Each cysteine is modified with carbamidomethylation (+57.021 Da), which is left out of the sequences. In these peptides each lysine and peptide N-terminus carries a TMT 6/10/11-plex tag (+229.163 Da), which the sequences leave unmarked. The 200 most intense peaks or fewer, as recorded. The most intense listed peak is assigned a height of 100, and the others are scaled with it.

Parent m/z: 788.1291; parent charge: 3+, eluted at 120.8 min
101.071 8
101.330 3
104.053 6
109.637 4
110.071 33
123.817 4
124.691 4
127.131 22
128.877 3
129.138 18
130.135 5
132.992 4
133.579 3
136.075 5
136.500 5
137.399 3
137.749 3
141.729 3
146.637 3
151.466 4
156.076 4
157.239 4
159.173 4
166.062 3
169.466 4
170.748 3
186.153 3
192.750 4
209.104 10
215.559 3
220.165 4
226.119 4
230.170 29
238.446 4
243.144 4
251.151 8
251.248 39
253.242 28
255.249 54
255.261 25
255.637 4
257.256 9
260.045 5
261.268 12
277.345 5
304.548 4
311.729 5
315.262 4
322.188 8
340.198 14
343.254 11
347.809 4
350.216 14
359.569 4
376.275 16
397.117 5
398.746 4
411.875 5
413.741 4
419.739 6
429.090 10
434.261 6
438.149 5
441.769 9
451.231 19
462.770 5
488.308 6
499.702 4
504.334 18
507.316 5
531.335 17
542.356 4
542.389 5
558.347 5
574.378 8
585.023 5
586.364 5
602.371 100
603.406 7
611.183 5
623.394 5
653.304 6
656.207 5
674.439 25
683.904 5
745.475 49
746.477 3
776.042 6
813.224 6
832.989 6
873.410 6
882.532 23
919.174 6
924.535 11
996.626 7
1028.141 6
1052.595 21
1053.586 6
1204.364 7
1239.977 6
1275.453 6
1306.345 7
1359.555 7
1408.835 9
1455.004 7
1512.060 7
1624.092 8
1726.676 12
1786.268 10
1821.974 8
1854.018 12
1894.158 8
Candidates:
1) LSTAPPAGQMAILHAAVQK (99%)
Monoisotopic mass: 2361.3608 Da
Share of listed intensity explained: 44%
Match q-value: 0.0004
Protein match: Triokinase/FMN cyclase (A0A3Q2CTX9)
Position in protein: 420-438
Organism: Cyprinodon variegatus
Neutral mass: 2361.365 Da
Residues whose order the peaks leave open: S2-T3, P5-G8, M10-L13
Annotated peaks: 101.071 (imm. Q); 104.053 (imm. M); 110.071 (imm. H); 127.131 (reporter); 129.138 (reporter); 130.135 (reporter); 226.119 (int. PAG); 230.170 (tag ion); 315.262 (a1); 322.188 (int. LHA); 343.254 (b1); 376.275 (y1); 441.769 (y6 2+); 451.231 (int. PPAGQ); 504.334 (y2); 531.335 (b3); 574.378 (a4); 602.371 (b4); 603.406 (y3); 674.439 (y4); 745.475 (y5); 746.477 (y5 iso1); 882.532 (y6); 924.535 (b8); 1052.595 (b9)

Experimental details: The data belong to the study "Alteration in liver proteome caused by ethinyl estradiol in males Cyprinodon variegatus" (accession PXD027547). The sample derives from Cyprinodon variegatus. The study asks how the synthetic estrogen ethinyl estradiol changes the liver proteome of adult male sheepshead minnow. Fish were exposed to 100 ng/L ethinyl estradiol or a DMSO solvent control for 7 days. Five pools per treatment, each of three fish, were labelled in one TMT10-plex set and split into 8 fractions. The enzyme used for digestion was trypsin. The instrument was LTQ Orbitrap Elite.